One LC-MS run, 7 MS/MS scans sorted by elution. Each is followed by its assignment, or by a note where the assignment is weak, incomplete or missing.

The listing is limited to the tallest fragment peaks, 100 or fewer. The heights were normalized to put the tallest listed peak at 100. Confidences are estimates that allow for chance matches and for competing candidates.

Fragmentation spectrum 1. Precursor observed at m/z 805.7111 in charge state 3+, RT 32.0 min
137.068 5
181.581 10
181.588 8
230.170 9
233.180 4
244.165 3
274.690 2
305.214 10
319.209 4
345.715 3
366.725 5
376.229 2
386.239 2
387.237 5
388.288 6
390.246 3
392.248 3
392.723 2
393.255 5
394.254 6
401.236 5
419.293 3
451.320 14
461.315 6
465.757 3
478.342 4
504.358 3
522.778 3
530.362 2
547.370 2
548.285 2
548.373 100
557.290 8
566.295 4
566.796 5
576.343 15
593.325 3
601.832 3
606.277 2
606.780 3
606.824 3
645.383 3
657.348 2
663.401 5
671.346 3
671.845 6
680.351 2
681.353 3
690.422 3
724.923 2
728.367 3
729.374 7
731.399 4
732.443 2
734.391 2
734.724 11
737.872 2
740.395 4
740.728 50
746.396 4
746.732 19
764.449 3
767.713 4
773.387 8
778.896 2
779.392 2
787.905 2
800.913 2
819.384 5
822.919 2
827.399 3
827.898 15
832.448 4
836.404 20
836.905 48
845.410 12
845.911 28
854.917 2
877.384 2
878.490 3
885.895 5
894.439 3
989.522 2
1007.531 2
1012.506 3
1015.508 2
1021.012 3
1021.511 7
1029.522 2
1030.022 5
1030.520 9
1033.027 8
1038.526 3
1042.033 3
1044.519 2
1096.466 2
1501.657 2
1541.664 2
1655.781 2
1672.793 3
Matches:
1) [TMTpro]-RDRS[Phospho]ENS[Phospho]VENTDPK[TMTpro] (secure, 98%)
Modifications: a TMTpro tag on the N-terminus, phosphorylation on S4, phosphorylation on S7 and a TMTpro tag on K14
Precursor error: -0.4 ppm
Bond coverage: 9 of 13
From protein: Nucleosome assembly protein (PF3D7_0919000, Q8I2W3)
Taxon: Plasmodium falciparum
Observed mass: 2414.111 Da
What each peak is: y1 451.320 | y2 548.373 | y2(2+) 274.690 | y3 663.401 | y4 764.449 | y5 878.490 | y6 1007.531 | b1 461.315 | b2 576.343 | b3 732.443 | b3(2+) 366.725 | y2-H2O 530.362 | y3-H2O 645.383 | y6-H2O 989.522 | b4-H3PO4(2+) 401.236 | b5-H3PO4(2+) 465.757 | b6-H3PO4(2+) 522.778 | b7-H3PO4(2+) 606.277 | tag ion 305.214 | b7-H3PO4(2+) M+1 606.780

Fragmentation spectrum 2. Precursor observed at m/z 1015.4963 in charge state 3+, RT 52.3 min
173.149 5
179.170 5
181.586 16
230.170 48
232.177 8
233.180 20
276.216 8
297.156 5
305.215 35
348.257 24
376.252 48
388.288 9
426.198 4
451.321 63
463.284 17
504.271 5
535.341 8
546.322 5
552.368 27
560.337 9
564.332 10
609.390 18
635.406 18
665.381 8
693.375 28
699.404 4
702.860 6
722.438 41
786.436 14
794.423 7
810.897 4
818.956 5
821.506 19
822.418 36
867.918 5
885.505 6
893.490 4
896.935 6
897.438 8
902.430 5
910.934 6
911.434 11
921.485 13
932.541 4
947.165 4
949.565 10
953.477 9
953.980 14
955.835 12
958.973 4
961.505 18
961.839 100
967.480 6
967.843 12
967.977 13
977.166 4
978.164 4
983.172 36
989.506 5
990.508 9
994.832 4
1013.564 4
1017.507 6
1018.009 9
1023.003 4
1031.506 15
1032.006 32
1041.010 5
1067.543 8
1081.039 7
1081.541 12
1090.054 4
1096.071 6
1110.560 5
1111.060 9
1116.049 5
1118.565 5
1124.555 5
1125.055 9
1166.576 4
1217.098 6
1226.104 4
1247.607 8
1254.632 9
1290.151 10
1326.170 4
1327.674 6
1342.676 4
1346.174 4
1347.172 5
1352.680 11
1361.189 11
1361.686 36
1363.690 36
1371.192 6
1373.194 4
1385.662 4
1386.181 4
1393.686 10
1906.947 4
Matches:
1) [TMTpro]-ASTEEVS[Phospho]QERSENSIQVSM[Oxidation]TK[TMTpro] (favoured, 70%)
2) [TMTpro]-ASTEEVSQERSENS[Phospho]IQVSM[Oxidation]TK[TMTpro] (outside chance, 15%)
3) [TMTpro]-ASTEEVSQERS[Phospho]ENSIQVSM[Oxidation]TK[TMTpro] (outside chance, 10%)
Same sequence; the site is what is uncertain.
From protein: Endonuclease ALBA3 (ALBA3, Q8IJX8)
Taxon: Plasmodium falciparum
Observed mass: 3043.467 Da
What each peak is under the best match: y1 451.321 | y2 552.368 | y3 699.404 | y4 786.436 | y5 885.505 | y6 1013.564 | b1 376.252 | b2 463.284 | b3 564.332 | b4 693.375 | b5 822.418 | b6 921.485 | y2-NH3 535.341 | y3-CH4SO 635.406 | y4-CH4SO 722.438 | y5-CH4SO 821.506 | y6-CH4SO 949.565 | b3-H2O 546.322 | b7-H3PO4 990.508 | b8-H3PO4 1118.565 | b9-H3PO4 1247.607 | b14-H3PO4(2+) 910.934 | b15-H3PO4(2+) 967.480 | b16-H3PO4(2+) 1031.506 | b17-H3PO4(2+) 1081.039 | b18-H3PO4(2+) 1124.555 | a1 348.257 | a4 665.381 | a5 794.423 | a6 893.490 | tag ion 305.215 | b14-H3PO4(2+) M+1 911.434 | b15-H3PO4(2+) M+1 967.977 | b16-H3PO4(2+) M+1 1032.006 | b17-H3PO4(2+) M+1 1081.541 | b18-H3PO4(2+) M+1 1125.055

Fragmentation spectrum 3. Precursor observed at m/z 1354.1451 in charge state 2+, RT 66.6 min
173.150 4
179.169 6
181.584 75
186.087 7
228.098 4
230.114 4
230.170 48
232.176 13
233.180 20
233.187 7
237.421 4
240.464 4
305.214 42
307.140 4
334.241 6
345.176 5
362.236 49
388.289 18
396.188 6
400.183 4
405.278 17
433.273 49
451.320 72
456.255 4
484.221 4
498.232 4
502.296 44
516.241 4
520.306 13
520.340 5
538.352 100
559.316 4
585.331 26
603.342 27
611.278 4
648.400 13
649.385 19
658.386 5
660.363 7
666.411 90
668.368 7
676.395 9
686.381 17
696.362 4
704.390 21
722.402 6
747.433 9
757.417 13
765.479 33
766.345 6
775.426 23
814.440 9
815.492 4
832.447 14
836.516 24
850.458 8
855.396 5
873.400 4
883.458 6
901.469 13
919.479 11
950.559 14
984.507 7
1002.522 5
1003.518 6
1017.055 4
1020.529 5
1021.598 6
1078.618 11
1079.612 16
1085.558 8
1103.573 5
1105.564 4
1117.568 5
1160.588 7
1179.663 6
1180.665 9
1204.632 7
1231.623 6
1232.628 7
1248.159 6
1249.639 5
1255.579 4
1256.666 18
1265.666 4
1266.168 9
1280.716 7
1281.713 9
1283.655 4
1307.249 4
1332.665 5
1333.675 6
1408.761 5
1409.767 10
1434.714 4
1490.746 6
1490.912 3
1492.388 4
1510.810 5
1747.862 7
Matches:
1) [TMTpro]-GAST[Phospho]TAGSTT[Phospho]GATTGANAVQSK[TMTpro] (outside chance, 35%)
2) [TMTpro]-GASTTAGS[Phospho]TT[Phospho]GATTGANAVQSK[TMTpro] (outside chance, 30%)
3) [TMTpro]-GASTT[Phospho]AGSTT[Phospho]GATTGANAVQSK[TMTpro] (outside chance, 5%)
4) [TMTpro]-GAS[Phospho]TTAGSTT[Phospho]GATTGANAVQSK[TMTpro] (outside chance, 5%)
5) something else (outside chance, 25%)
Same sequence; the site is what is uncertain.
Observed mass: 2706.276 Da
What each peak is under the best match: y1 451.320 | y2 538.352 | y3 666.411 | y4 765.479 | y5 836.516 | y6 950.559 | y7 1021.598 | y8 1078.618 | y9 1179.663 | y10 1280.716 | y12 1408.761 | b1 362.236 | b2 433.273 | b3 520.306 | b6 873.400 | y2-H2O 520.340 | y3-H2O 648.400 | y3-NH3 649.385 | b3-H2O 502.296 | b4-H3PO4 603.342 | b5-H3PO4 704.390 | b6-H3PO4 775.426 | b6-H2O 855.396 | b7-H3PO4 832.447 | b8-H3PO4 919.479 | b9-H3PO4 1020.529 | a1 334.241 | a2 405.278 | int. AN 186.087 | int. TAG 230.114 | tag ion 305.214 | y10 M+1 1281.713

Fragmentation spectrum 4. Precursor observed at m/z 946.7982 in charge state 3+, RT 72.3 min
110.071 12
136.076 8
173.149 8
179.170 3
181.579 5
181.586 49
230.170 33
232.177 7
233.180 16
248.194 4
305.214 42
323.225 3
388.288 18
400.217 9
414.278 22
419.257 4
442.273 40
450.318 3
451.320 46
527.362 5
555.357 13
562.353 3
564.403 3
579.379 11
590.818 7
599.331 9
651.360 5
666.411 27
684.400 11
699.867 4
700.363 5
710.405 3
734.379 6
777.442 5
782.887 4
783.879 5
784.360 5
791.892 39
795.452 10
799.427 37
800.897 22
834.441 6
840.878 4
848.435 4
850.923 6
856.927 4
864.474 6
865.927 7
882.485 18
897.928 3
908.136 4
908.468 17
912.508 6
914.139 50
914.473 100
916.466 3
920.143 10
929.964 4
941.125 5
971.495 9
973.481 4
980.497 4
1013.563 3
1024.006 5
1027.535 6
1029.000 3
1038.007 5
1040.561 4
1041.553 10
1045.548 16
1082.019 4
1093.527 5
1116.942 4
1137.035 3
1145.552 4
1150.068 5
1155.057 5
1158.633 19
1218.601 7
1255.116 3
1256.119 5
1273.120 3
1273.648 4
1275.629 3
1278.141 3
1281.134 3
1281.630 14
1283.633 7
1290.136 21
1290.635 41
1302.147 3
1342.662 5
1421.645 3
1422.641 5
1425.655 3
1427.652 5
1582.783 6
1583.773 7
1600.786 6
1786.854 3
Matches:
1) [TMTpro]-HLEDLERSNS[Phospho]DIYSESQK[TMTpro] (probable, 95%)
Modifications: a TMTpro tag on the N-terminus, phosphorylation on S10 and a TMTpro tag on K18
Precursor error: -0.1 ppm
Bond coverage: 16 of 17
From protein: Glideosome-associated protein 45 (GAP45, Q8I5I8)
Taxon: Plasmodium falciparum
Observed mass: 2837.373 Da
What each peak is: y1 451.320 | y2 579.379 | y3 666.411 | y4 795.452 | y5 882.485 | y6 1045.548 | y7 1158.633 | y8 1273.648 | b1 442.273 | b2 555.357 | b3 684.400 | b4 799.427 | b4(2+) 400.217 | b5 912.508 | b6 1041.553 | b7(2+) 599.331 | b9(2+) 699.867 | b11(2+) 840.878 | y2-NH3 562.353 | y4-H2O 777.442 | y5-H2O 864.474 | y6-H2O 1027.535 | y9-H2O 1422.641 | y14-H3PO4(2+) 971.495 | y15-H3PO4(2+) 1029.000 | y16-H3PO4(2+) 1093.527 | y17-H3PO4(2+) 1150.068 | b7-NH3(2+) 590.818 | b10-H3PO4(2+) 734.379 | b11-H3PO4 1582.783 | b11-H3PO4(2+) 791.892 | b12-H3PO4(2+) 848.435 | b13-H3PO4(2+) 929.964 | b14-H3PO4(2+) 973.481 | b15-H3PO4(2+) 1038.007 | b17-H3PO4(2+) 1145.552 | a1 414.278 | a2 527.362 | a6 1013.563 | parent-H3PO4(3+) 914.139 | parent-NH3(3+) 941.125 | imm. H 110.071 | imm. Y 136.076 | tag ion 305.214 | b9(2+) M+1 700.363 | parent-H3PO4(3+) M+1 914.473 | b11-H3PO4 M+1 1583.773

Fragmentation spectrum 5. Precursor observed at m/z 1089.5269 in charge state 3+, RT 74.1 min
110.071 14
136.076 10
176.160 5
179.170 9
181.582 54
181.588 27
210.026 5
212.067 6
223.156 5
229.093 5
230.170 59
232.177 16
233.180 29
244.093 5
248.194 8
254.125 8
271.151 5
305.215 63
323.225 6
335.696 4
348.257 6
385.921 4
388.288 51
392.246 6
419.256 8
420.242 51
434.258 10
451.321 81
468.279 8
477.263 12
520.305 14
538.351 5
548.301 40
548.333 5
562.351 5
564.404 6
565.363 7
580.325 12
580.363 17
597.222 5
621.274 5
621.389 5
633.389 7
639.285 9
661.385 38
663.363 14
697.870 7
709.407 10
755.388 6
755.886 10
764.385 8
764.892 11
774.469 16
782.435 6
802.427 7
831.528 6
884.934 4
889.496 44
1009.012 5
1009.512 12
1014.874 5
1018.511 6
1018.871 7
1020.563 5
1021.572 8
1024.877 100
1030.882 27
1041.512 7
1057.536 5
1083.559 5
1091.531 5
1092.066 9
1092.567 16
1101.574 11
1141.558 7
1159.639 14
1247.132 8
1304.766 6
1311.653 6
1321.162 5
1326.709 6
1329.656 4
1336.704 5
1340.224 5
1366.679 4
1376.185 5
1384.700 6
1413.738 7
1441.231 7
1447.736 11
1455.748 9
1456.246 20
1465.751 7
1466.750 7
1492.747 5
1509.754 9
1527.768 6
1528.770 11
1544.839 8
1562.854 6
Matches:
1) [TMTpro]-DGAIINNRPS[Phospho]S[Phospho]DEEYK[TMTpro]EEK[TMTpro] (secure, 98%)
Modifications: a TMTpro tag on the N-terminus, phosphorylation on S10, phosphorylation on S11, a TMTpro tag on K16 and a TMTpro tag on K19
Precursor error: -4.2 ppm
Bond coverage: 10 of 18
From protein: Niemann-Pick type C1-related protein (NCR1, Q8I266)
Taxon: Plasmodium falciparum
Observed mass: 3265.559 Da
What each peak is: y1 451.321 | y2 580.363 | y3 709.407 | y5 1304.766 | y7 1562.854 | b1 420.242 | b2 477.263 | b3 548.301 | b4 661.385 | b5 774.469 | y2-H2O 562.351 | y7-H2O 1544.839 | a1 392.246 | a3 520.305 | a4 633.389 | imm. Y 136.076 | tag ion 305.215

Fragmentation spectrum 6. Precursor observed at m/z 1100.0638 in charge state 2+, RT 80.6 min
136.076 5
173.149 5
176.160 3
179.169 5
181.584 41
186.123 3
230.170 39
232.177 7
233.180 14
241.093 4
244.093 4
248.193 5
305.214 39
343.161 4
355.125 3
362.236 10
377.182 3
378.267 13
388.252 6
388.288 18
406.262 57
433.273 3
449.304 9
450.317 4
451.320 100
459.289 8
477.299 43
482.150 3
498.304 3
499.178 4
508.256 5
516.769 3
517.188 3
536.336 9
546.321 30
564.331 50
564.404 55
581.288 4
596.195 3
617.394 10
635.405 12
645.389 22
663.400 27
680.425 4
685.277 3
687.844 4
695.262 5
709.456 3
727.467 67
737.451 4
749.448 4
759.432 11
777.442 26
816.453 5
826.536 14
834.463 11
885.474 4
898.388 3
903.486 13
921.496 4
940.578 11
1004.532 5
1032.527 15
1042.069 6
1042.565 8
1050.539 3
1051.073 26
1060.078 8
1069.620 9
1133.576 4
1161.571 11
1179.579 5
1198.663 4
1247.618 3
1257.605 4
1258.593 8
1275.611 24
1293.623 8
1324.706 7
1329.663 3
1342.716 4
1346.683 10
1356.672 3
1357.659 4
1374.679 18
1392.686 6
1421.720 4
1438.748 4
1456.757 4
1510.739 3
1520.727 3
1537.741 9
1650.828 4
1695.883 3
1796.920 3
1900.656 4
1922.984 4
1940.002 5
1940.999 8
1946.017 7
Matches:
1) [TMTpro]-TASVNGS[Phospho]EENVYLK[TMTpro] (secure, 99%)
Modifications: a TMTpro tag on the N-terminus, phosphorylation on S7 and a TMTpro tag on K14
Precursor error: +0.6 ppm
Bond coverage: 13 of 13
From protein: Uncharacterized protein (PF3D7_1140400, Q8IHW1)
Taxon: Plasmodium falciparum
Observed mass: 2198.113 Da
What each peak is: y1 451.320 | y2 564.404 | y3 727.467 | y4 826.536 | y5 940.578 | y6 1069.620 | y7 1198.663 | b1 406.262 | b2 477.299 | b3 564.331 | b4 663.400 | b5 777.442 | b6 834.463 | y3-H2O 709.456 | y9-H3PO4 1324.706 | y10-H3PO4 1438.748 | y13-H3PO4 1695.883 | b2-H2O 459.289 | b3-H2O 546.321 | b4-H2O 645.389 | b5-H2O 759.432 | b6-H2O 816.453 | b7-H3PO4 903.486 | b8-H3PO4 1032.527 | b9-H3PO4 1161.571 | b10-H3PO4 1275.611 | b11-H3PO4 1374.679 | b12-H3PO4 1537.741 | b13-H3PO4 1650.828 | a1 378.267 | a2 449.304 | a3 536.336 | a4 635.405 | a5 749.448 | parent-H3PO4(2+) 1051.073 | int. EN 244.093 | int. ENV 343.161 | int. NVY 377.182 | imm. Y 136.076 | tag ion 305.214

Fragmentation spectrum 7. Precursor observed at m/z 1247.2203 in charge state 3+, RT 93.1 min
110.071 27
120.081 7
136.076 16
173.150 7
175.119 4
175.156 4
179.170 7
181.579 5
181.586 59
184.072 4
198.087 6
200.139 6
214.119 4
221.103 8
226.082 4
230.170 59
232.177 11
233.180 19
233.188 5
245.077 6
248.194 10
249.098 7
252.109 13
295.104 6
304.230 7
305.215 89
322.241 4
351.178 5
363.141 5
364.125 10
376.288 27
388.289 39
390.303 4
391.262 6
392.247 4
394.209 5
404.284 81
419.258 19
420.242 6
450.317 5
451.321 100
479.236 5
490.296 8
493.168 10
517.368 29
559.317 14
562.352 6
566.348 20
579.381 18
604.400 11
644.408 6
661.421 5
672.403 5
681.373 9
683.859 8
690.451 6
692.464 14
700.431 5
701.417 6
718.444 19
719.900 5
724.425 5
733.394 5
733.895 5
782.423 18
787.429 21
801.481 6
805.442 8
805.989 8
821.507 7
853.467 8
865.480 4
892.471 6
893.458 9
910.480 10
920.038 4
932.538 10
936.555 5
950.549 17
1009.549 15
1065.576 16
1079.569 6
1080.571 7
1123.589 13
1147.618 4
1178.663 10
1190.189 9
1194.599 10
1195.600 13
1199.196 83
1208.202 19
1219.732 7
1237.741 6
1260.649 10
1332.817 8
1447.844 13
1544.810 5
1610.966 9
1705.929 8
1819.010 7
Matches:
1) [TMTpro]-VISNM[Oxidation]YDDFES[Phospho]NQT[Phospho]NIQHNVQTDDK[TMTpro] (uncertain, 40%)
2) [TMTpro]-VISNM[Oxidation]Y[Phospho]DDFES[Phospho]NQTNIQHNVQTDDK[TMTpro] (outside chance, 35%)
3) [TMTpro]-VISNM[Oxidation]Y[Phospho]DDFESNQT[Phospho]NIQHNVQTDDK[TMTpro] (outside chance, 20%)
Same sequence; the site is what is uncertain.
From protein: MCL1 domain-containing protein, putative (PF3D7_1305000, Q8IER6)
Taxon: Plasmodium falciparum
Observed mass: 3738.639 Da
What each peak is under the best match: y1 451.321 | y2 566.348 | y3 681.373 | y4 782.423 | y5 910.480 | y6 1009.549 | y7 1123.589 | y8 1260.649 | b1 404.284 | b2 517.368 | b3 604.400 | b4 718.444 | b5 865.480 | y5-H2O 892.471 | y5-NH3 893.458 | b4-H2O 700.431 | b4-NH3 701.417 | b5-CH4SO 801.481 | b7-CH4SO 1079.569 | b8-CH4SO 1194.599 | a1 376.288 | a4 690.451 | int. HNV 351.178 | int. QHNV 479.236 | imm. H 110.071 | imm. F 120.081 | imm. Y 136.076 | tag ion 305.215 | b7-CH4SO M+1 1080.571 | b8-CH4SO M+1 1195.600

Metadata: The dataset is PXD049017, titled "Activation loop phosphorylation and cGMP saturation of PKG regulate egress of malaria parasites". The sample was sourced from Plasmodium falciparum 3D7. Sample conditions: strain: 3D7; material: schizonts; treatment: compound 2 for 2 h then washout for 15 min; extract: phosphopeptides (SMOAC TiO2 and Fe-NTA), high pH reversed-phase fraction; tmt mix: PKG-GFP control, pkg T695A and pkg T695E lines (rapamycin treated), 3 biological x 2 technical replicates; fraction: 4. Enzymatic digestion was performed using trypsin. Setup: Orbitrap Eclipse, HCD.